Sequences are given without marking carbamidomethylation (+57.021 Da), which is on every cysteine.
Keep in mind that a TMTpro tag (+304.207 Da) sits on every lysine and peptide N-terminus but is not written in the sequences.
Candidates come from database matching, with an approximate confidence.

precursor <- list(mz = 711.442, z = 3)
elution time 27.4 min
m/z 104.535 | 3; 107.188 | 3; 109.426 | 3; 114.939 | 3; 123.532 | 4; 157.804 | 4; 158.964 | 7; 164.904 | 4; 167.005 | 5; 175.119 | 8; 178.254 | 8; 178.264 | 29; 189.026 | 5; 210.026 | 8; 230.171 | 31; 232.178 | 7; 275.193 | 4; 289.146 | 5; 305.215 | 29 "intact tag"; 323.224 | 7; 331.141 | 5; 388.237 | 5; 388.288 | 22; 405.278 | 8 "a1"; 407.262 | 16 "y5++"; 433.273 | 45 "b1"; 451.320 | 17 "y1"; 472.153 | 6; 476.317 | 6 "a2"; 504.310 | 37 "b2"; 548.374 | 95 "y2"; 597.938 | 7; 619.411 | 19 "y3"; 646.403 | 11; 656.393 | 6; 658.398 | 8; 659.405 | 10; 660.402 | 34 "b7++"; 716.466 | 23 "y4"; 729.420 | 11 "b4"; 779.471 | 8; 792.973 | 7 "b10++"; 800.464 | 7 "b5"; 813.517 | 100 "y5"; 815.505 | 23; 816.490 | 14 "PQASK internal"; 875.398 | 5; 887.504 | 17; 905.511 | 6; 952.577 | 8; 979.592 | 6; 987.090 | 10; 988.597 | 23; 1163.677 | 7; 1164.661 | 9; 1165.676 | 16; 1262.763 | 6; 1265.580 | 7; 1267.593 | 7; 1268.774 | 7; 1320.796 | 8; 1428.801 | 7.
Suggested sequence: QAPQASKPPAPK - high, 99%
Chemical formula: C78[13C]21H165N19[15N]6O25
Theoretical neutral mass: 2131.2935 Da
Intensity explained: 54%
Backbone bonds with an ion: 9 of 11
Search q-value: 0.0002
From protein: Oxidation resistance protein 1 (Oxr1, Q4KMM3)
Organism: Mus musculus
Measured neutral mass: 2131.304 Da
Order taken from the database: P3-Q4, S6-K7

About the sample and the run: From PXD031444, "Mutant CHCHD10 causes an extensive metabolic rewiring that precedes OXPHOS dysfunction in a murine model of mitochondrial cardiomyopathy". organism=Mus musculus. Experimental condition: material: heart. Proteolytic enzyme: trypsin. MS2 spectra: HCD, acquired on Orbitrap Fusion Lumos.